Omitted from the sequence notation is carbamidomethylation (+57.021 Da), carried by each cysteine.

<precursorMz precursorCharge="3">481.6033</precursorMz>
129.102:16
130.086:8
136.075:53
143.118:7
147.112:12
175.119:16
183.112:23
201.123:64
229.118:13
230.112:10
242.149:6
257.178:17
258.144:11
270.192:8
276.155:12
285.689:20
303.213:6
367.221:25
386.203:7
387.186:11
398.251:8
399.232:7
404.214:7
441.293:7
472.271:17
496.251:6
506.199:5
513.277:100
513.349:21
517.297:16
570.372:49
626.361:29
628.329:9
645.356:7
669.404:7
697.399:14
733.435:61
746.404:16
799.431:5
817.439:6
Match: RLQDLATQLQEK
Reliability: 0.99
PTMs: none | Calculated mass: 1441.7889 Da | Bond coverage: 10 of 11 | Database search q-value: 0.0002 | Measured neutral mass: 1441.788 Da | Order taken from the database: R1-L2
Fragment annotation:
129.102,y1-H2O
130.086,y1-NH3
147.112,y1
258.144,y2-H2O
270.192,b2
276.155,y2
386.203,y3-H2O
387.186,y3-NH3
398.251,b3
404.214,y3
496.251,b4-NH3
513.277,b4
517.297,y4
626.361,b5
628.329,y5-NH3
645.356,y5
669.404,a6
697.399,b6
746.404,y6
799.431,y7-H2O
817.439,y7

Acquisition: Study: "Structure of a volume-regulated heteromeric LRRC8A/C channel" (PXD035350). Species listed for the study: Homo sapiens and Mus musculus. Protein cleavage by trypsin. MS instrument: Orbitrap Exploris 480.